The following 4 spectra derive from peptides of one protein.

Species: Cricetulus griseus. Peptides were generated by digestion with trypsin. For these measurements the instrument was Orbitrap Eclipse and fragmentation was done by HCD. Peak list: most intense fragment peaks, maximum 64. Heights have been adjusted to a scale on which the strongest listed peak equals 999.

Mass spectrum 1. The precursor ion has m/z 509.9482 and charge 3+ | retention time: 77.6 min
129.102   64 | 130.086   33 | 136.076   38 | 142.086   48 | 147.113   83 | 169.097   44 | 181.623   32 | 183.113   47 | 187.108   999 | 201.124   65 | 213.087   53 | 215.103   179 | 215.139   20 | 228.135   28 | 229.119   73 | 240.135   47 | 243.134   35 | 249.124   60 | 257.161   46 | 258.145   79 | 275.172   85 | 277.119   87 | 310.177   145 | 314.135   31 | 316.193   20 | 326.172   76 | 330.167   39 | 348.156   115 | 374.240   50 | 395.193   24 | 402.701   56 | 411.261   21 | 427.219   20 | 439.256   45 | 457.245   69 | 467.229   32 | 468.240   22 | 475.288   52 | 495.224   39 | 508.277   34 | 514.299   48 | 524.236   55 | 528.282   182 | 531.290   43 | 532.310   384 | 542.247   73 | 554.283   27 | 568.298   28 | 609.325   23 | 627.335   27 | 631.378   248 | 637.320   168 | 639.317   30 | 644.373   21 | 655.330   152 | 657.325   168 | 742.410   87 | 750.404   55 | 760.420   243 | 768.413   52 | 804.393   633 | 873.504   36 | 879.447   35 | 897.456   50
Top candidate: LDTPDLLEVGTVQK, probability 99%
Interpreted peaks: 147.113 -> y1, 275.172 -> y2, 374.240 -> y3, 475.288 -> y4, 532.310 -> y5, 631.378 -> y6, 316.193 -> y6(2+), 760.420 -> y7, 873.504 -> y8, 229.119 -> b2, 330.167 -> b3, 427.219 -> b4, 542.247 -> b5, 655.330 -> b6, 768.413 -> b7, 897.456 -> b8, 129.102 -> y1-H2O, 130.086 -> y1-NH3, 257.161 -> y2-H2O, 258.145 -> y2-NH3, 514.299 -> y5-H2O, 742.410 -> y7-H2O, 524.236 -> b5-H2O, 637.320 -> b6-H2O, 750.404 -> b7-H2O, 879.447 -> b8-H2O, 201.124 -> a2, 627.335 -> a6, 314.135 -> int. DTP, 326.172 -> int. PDL, 439.256 -> int. PDLL, 568.298 -> int. PDLLE
Looks chimeric with: DVFEAFYK (2+), giving 215.103 -> b2, 310.177 -> y2, 457.245 -> y3, 528.282 -> y4, 657.325 -> y5, 804.393 -> y6

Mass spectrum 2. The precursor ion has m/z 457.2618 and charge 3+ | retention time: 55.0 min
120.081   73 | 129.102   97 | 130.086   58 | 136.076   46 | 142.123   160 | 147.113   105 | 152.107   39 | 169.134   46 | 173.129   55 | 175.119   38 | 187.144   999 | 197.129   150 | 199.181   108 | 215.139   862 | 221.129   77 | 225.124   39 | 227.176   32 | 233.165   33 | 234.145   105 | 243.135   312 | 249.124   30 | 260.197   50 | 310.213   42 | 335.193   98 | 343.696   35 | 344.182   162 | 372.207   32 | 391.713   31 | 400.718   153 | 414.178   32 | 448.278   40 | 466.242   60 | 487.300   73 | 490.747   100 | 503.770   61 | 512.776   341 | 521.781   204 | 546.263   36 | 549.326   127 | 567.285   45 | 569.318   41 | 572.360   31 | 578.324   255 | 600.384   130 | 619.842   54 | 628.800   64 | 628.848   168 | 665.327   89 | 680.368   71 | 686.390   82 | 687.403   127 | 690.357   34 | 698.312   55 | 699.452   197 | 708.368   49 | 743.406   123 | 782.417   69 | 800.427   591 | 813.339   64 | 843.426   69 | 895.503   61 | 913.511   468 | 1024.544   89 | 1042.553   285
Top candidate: ITLELGGHTLTSK, probability 99%
Interpreted peaks: 147.113 -> y1, 234.145 -> y2, 335.193 -> y3, 448.278 -> y4, 549.326 -> y5, 686.390 -> y6, 343.696 -> y6(2+), 743.406 -> y7, 372.207 -> y7(2+), 800.427 -> y8, 400.718 -> y8(2+), 913.511 -> y9, 1042.553 -> y10, 521.781 -> y10(2+), 578.324 -> y11(2+), 628.848 -> y12(2+), 215.139 -> b2, 129.102 -> y1-H2O, 130.086 -> y1-NH3, 782.417 -> y8-H2O, 391.713 -> y8-H2O(2+), 895.503 -> y9-H2O, 1024.544 -> y10-H2O, 512.776 -> y10-H2O(2+), 569.318 -> y11-H2O(2+), 619.842 -> y12-H2O(2+), 197.129 -> b2-H2O, 310.213 -> b3-H2O, 187.144 -> a2, 225.124 -> int. LE-H2O, 243.135 -> int. LE, 344.182 -> int. TLE

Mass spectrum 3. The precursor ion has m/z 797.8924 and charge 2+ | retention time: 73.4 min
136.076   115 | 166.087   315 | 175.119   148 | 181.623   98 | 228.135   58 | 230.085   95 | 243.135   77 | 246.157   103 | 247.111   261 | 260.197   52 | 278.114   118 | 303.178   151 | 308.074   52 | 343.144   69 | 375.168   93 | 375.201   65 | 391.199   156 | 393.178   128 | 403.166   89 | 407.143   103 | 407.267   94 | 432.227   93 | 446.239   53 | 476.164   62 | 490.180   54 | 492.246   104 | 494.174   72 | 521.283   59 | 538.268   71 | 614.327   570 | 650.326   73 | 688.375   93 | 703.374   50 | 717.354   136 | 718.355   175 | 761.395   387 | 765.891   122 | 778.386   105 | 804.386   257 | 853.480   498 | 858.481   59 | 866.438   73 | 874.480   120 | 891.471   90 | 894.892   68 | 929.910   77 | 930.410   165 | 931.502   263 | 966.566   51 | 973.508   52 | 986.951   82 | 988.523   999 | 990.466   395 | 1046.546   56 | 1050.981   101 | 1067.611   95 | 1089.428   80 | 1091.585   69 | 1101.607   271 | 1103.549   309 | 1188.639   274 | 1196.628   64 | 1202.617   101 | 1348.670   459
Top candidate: VM[Oxidation]C[Carbamidomethyl]SLGGLFPAAEAR, probability 99%
Interpreted peaks: 175.119 -> y1, 246.157 -> y2, 375.201 -> y3, 446.239 -> y4, 614.327 -> y6, 761.395 -> y7, 874.480 -> y8, 931.502 -> y9, 988.523 -> y10, 1101.607 -> y11, 1188.639 -> y12, 1348.670 -> y13, 247.111 -> b2, 407.143 -> b3, 494.174 -> b4, 343.144 -> b3-CH4SO, 476.164 -> b4-H2O, 765.891 -> parent-CH4SO(2+), 228.135 -> int. LGG, 308.074 -> int. M[Oxidation]C[Carbamidomethyl]

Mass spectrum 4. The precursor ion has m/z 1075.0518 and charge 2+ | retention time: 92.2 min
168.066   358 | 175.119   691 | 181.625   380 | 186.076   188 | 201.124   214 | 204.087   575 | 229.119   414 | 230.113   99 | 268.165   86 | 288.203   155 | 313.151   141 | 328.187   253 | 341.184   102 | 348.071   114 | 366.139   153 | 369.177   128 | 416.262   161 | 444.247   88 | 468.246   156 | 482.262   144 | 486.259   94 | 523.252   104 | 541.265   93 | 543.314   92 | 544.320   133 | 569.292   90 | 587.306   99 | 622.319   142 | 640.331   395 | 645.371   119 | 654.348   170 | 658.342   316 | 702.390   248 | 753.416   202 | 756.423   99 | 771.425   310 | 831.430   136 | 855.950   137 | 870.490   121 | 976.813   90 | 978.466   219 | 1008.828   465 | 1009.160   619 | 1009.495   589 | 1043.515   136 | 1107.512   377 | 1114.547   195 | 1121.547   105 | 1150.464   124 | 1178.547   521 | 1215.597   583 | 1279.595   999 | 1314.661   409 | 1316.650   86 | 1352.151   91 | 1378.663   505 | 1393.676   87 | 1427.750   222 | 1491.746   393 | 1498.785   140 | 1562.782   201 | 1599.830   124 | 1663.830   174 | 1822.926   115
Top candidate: DLVSATALVTAEM[Oxidation]EGTQQLR, probability 99%
Interpreted peaks: 175.119 -> y1, 288.203 -> y2, 416.262 -> y3, 544.320 -> y4, 645.371 -> y5, 702.390 -> y6, 831.430 -> y7, 978.466 -> y8, 1107.512 -> y9, 1178.547 -> y10, 1279.595 -> y11, 1378.663 -> y12, 1491.746 -> y13, 1562.782 -> y14, 1663.830 -> y15, 229.119 -> b2, 328.187 -> b3, 486.259 -> b5, 587.306 -> b6, 658.342 -> b7, 771.425 -> b8, 870.490 -> b9, 1043.515 -> y9-CH4SO, 1114.547 -> y10-CH4SO, 1215.597 -> y11-CH4SO, 1314.661 -> y12-CH4SO, 1427.750 -> y13-CH4SO, 1498.785 -> y14-CH4SO, 1599.830 -> y15-CH4SO, 468.246 -> b5-H2O, 569.292 -> b6-H2O, 640.331 -> b7-H2O, 753.416 -> b8-H2O, 201.124 -> a2, 230.113 -> int. TQ

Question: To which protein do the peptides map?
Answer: Intercellular adhesion molecule 1 (ICAM1, Q9ERF7).

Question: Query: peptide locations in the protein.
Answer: LDTPDLLEVGTVQK (223-236), VMCSLGGLFPAAEAR (237-251), ITLELGGHTLTSK (252-264), DLVSATALVTAEMEGTQQLR (270-289).

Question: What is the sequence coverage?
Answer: The sequence coverage is 62 of 527 residues, equal to 12%.